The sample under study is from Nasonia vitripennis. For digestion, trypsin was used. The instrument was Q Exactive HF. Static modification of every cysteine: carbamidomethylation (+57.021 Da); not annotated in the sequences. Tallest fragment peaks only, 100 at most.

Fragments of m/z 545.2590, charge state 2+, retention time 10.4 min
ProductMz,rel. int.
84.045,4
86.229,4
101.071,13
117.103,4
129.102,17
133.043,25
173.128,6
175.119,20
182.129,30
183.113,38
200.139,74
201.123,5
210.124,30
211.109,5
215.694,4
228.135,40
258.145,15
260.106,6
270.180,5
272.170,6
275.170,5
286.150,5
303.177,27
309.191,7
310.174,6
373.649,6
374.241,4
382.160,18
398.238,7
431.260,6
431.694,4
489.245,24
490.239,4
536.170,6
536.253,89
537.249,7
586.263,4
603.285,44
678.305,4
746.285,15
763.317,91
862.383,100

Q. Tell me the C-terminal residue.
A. The residue is arginine (R).

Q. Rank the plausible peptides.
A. QVVCNGEQR
Conf.: high

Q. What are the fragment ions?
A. y7+ at 862.383 | y6+ at 763.317 | precursor-H2O++ at 536.253 | a2+ at 200.139 | y5+ at 603.285 | b2+ at 228.135 | b2-H2O+ at 210.124 | y2+ at 303.177 | imm C(cam) at 133.043 | y4+ at 489.245 | y1+ at 175.119 | y6++ at 382.160 | y6-NH3+ at 746.285 | a1+ at 101.071 | b3-H2O+ at 309.191 | b3-NH3+ at 310.174 | int. VC at 260.106 | y6-NH3++ at 373.649 | b2-NH3+ at 211.109 | y2-NH3+ at 286.150 | y7++ at 431.694 | y5-NH3+ at 586.263 | imm E-H2O at 84.045

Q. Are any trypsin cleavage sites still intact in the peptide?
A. No missed sites.